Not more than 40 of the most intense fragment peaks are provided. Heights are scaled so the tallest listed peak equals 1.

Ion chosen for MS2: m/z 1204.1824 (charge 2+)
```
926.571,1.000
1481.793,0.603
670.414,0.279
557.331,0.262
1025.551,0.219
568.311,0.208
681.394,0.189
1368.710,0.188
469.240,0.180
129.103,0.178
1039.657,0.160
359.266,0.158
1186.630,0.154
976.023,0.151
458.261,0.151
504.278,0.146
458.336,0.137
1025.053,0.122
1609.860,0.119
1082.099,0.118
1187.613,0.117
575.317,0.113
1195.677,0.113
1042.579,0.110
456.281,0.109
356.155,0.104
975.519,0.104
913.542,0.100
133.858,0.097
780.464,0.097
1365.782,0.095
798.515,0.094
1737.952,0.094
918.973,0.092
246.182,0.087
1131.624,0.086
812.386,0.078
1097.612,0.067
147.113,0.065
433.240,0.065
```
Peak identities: y1 147.113, y2 246.182, y3 359.266, y4 458.336, y9 926.571, y10 1039.657, y12 1365.782, y14 1609.860, y15 1737.952, b4 458.261, b5 557.331, b6 670.414, b7 798.515, b8 913.542, b9 1042.579, b11 1368.710, b12 1481.793, b16 2+ 918.973, b17 2+ 975.519, b18 2+ 1025.053, y1-H2O 129.103, b9-NH3 1025.551, p-NH3 2+ 1195.677, internal PGSN 356.155, internal LKDV 456.281, internal PGSNI 469.240, internal PGSNIV 568.311, b17 2+ isotope 976.023
Top hit: TLKDVIKDEYYIPGSNIVIVK
P(correct): 99%
Chemical formula: C112H183N25O33
Bond coverage: 13 of 20
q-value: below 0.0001
Protein match: UPF0288 protein MMP0154 (MMP0154, Q6M0W4)
Position in protein: 14-34
Taxon: Methanococcus maripaludis
Order not shown by the fragments: T1-D4, P13-N16

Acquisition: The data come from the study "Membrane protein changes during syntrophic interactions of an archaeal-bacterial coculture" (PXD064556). Species in the dataset: Nitratidesulfovibrio vulgaris str. Hildenborough and Methanococcus maripaludis S2. Sample conditions: treatment: monoculture; material: whole cells; medium: CCMA medium, anaerobic, 37 °C; time: stationary phase. The enzyme used for digestion was trypsin. Acquisition: HCD on Orbitrap Exploris 480.